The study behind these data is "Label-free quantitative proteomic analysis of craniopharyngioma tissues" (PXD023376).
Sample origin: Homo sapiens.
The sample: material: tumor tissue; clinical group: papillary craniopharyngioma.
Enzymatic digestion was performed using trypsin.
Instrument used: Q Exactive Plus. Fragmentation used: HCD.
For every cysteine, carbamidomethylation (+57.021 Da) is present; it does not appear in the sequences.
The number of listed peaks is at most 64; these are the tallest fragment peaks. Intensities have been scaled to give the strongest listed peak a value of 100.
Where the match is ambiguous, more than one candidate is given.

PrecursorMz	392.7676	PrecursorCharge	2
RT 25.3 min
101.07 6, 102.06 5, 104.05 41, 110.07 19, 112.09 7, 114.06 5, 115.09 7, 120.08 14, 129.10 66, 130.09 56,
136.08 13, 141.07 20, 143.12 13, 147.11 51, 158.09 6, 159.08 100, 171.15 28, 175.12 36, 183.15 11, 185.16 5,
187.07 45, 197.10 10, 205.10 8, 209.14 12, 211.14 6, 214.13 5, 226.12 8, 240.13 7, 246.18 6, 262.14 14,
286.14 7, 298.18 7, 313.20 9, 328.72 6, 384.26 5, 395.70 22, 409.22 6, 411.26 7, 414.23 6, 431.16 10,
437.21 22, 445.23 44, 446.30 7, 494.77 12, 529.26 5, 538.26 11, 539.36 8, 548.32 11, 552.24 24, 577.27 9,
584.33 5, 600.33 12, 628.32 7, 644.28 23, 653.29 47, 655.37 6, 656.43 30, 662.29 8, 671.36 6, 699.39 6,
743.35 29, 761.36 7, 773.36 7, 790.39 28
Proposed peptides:
1) KPISIVK | 0.85
2) KPLSLVK | 0.15
Leucine and isoleucine cannot be told apart here.
Chemical formula: C37H69N9O9
Precursor mass error: -1.5 ppm
Explained intensity: 22%
Bonds covered: 4 of 6
Order not fixed by the main ion series: P2-I3, S4-I5
Assignments (best match): 129.10 [y1-H2O], 130.09 [y1-NH3], 147.11 [y1], 246.18 [y2], 328.72 [y6(2+)], 384.26 [precursor-NH3(2+)], 446.30 [y4], 539.36 [b5], 656.43 [y6]